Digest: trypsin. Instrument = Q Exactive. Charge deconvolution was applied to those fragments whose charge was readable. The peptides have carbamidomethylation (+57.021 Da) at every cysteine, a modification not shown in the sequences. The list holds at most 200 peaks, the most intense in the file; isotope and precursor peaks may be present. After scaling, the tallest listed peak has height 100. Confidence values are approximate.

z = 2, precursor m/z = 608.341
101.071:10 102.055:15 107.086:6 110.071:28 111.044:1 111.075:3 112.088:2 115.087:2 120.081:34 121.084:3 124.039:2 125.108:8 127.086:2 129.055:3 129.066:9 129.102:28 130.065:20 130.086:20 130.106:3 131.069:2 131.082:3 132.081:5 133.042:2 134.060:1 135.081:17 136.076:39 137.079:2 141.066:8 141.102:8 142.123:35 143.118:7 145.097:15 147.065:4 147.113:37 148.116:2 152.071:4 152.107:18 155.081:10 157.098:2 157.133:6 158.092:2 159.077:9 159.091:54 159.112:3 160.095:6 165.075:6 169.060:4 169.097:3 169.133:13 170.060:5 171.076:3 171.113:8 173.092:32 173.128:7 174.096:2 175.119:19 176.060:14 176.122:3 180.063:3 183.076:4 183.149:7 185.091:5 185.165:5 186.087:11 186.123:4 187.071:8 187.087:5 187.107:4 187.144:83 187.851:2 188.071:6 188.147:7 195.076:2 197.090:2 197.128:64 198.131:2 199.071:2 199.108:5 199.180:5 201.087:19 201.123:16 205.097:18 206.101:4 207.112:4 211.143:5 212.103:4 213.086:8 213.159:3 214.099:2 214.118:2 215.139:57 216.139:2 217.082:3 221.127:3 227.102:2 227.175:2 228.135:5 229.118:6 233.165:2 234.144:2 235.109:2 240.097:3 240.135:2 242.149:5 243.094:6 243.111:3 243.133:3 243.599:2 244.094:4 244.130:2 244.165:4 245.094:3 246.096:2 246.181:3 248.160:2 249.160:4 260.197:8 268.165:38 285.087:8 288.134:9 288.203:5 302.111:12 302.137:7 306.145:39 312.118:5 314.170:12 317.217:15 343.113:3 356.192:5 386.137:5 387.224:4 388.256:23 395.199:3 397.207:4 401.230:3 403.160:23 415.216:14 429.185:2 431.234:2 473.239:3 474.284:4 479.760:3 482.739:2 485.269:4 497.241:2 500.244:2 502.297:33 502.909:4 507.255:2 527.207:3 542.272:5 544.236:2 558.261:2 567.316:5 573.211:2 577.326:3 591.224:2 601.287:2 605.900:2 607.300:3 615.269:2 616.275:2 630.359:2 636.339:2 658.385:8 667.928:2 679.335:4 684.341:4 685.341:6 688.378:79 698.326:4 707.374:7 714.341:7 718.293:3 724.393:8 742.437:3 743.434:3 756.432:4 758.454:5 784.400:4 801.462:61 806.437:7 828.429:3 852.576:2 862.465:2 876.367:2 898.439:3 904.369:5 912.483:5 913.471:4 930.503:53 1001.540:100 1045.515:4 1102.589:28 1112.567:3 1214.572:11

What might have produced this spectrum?
#1 LTAELWNAGIK	0.99

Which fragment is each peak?
m/z 1001.540: y9
m/z 187.144: a2
m/z 688.378: y6
m/z 197.128: b2-H2O
m/z 801.462: y7
m/z 215.139: b2
m/z 159.091: immonium W
m/z 930.503: y8
m/z 268.165: b3-H2O
m/z 147.113: y1
m/z 502.297: y5
m/z 173.092: TA internal
m/z 1102.589: y10
m/z 129.102: y1-H2O
m/z 388.256: y4
m/z 130.086: y1-NH3
m/z 201.087: AE internal
m/z 102.055: immonium E
m/z 145.097: TA-CO internal
m/z 317.217: y3
m/z 415.216: b4
m/z 314.170: AEL internal
m/z 186.087: NA internal
m/z 155.081: TA-H2O internal
m/z 101.071: AG-CO internal
m/z 129.066: AG internal
m/z 171.113: GI internal
m/z 260.197: y2
m/z 302.137: TAE internal
m/z 188.147: a2 iso1
m/z 143.118: GI-CO internal
m/z 160.095: immonium W iso1
m/z 356.192: NAGI internal
m/z 242.149: AGI internal
m/z 183.076: AE-H2O internal
m/z 387.224: a4
m/z 397.207: b4-H2O
m/z 485.269: y5-NH3
m/z 913.471: y8-NH3
m/z 243.111: NAG internal
m/z 130.106: y1-H2O iso1
m/z 401.230: y7(2+)
m/z 828.429: b7
m/z 243.133: EL internal
m/z 148.116: y1 iso1
m/z 174.096: TA internal iso1
m/z 429.185: WNAG internal
m/z 158.092: NA-CO internal
m/z 198.131: b2-H2O iso1

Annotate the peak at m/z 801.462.
m/z 801.462: y7, the last 7 residues (LWNAGIK), charge 1+.